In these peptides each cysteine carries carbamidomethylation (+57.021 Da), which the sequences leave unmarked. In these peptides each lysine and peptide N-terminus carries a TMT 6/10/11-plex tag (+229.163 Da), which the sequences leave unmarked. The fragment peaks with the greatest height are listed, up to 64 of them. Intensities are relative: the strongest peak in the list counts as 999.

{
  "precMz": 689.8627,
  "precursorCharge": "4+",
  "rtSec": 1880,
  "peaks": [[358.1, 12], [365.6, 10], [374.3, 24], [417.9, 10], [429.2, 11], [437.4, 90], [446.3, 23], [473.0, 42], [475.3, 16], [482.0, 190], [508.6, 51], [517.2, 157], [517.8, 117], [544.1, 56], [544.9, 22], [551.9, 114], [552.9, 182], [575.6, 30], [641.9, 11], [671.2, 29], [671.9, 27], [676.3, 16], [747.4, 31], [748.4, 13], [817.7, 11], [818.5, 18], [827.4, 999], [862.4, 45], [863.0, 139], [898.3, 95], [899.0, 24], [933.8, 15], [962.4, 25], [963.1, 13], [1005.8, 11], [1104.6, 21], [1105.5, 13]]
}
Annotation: y15++ (827.4); y15+++ (551.9); y16++ (862.4); y16+++ (575.6); y17++ (898.3); b6 (747.4); b6++ (374.3); b8++ (446.3); b9 (962.4); b9++ (482.0); b10++ (517.2); b11 (1104.6); b11++ (552.9); b6 M+1 (748.4); b11 M+1 (1105.5)
Match: SSASNASGAAAPTLPAHPSTLTHPQR - high, 90%
Modifications: only the fixed ones; Calculated monoisotopic mass: 2755.4204 Da; Precursor error: +0.5 ppm; Intensity explained: 72%; Bonds covered: 5 of 25; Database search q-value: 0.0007; Protein: Tyrosine-protein kinase ZAP-70 (ZAP70, P43403); Taxon: Homo sapiens; Precursor neutral mass: 2755.422 Da

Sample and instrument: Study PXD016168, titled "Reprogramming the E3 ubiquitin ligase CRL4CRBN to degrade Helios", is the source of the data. organism=Homo sapiens. Experimental condition: run type: fraction series; strain: Jurkat; material: cells; health: T-cell acute lymphoblastic leukemia cell line; time: 4 hours; tmt channels: vehicle (DMSO) x3, ALV1 1 µM, ALV2 1 µM; fraction: 5. Cleavage enzyme: trypsin. Run on Orbitrap Fusion Lumos, fragmented with CID. Fragments were measured at unit resolution, so match them within 0.5 m/z.